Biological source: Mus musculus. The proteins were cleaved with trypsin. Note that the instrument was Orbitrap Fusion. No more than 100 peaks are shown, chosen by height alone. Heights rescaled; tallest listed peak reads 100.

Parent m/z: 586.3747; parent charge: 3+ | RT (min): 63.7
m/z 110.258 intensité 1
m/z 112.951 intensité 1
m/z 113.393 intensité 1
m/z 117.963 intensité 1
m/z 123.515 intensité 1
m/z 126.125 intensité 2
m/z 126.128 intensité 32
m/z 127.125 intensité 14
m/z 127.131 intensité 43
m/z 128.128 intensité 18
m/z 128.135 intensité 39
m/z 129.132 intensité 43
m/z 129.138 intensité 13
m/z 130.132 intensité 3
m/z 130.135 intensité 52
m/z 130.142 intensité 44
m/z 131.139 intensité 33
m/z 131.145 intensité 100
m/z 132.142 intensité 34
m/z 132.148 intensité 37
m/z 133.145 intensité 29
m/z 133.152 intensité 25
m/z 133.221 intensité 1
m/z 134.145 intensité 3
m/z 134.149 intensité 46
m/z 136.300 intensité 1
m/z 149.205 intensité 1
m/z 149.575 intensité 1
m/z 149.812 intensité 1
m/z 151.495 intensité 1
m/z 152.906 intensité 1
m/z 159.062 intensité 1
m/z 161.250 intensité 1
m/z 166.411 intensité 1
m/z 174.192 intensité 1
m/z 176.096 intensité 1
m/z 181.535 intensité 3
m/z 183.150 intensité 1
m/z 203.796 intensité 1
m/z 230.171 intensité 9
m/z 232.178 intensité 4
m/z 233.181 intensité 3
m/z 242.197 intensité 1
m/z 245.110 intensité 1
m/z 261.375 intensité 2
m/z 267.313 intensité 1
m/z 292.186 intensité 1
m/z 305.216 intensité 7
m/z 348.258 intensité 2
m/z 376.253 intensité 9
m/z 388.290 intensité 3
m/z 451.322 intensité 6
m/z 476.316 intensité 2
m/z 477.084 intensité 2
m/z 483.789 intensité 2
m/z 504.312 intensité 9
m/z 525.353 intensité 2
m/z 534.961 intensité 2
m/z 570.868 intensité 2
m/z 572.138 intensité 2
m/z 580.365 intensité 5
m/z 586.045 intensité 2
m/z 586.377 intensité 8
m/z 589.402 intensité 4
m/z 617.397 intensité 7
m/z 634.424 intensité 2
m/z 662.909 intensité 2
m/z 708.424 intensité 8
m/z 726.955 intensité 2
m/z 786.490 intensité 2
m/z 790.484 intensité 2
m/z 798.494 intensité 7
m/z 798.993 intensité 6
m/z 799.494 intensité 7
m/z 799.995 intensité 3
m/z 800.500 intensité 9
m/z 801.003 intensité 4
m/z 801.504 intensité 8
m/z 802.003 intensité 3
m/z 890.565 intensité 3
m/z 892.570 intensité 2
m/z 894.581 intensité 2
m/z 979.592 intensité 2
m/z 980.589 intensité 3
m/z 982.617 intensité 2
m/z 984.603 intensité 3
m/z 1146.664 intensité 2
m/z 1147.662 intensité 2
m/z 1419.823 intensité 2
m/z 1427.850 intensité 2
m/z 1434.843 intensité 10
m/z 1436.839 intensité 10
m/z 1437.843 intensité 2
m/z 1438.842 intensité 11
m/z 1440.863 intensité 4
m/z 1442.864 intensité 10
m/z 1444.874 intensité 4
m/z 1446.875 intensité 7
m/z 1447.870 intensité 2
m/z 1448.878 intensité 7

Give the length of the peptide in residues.
7 residues long.

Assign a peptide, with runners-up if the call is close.
- (+304.21)-AQIK(+304.21)QEK(+304.21) (0.99)

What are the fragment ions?
ion	m/z
tag reporter	126.125
tag reporter	126.128
tag reporter	127.125
tag reporter	127.131
tag reporter	128.128
tag reporter	128.135
tag reporter	129.132
tag reporter	129.138
tag reporter	130.132
tag reporter	130.135
tag reporter	130.142
tag reporter	131.139
tag reporter	131.145
tag reporter	132.142
tag reporter	132.148
tag reporter	133.145
tag reporter	133.152
tag reporter	134.145
tag reporter	134.149
whole tag	305.216
a1	348.258
b1	376.253
y1	451.322
a2	476.316
b2	504.312
b4(2+)	525.353
y4(2+)	570.868
y2	580.365
prec(3+)	586.377
a3	589.402
b3	617.397
y3	708.424

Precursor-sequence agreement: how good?
Compared with the calculated m/z (586.3749), the error amounts to -0.3 ppm.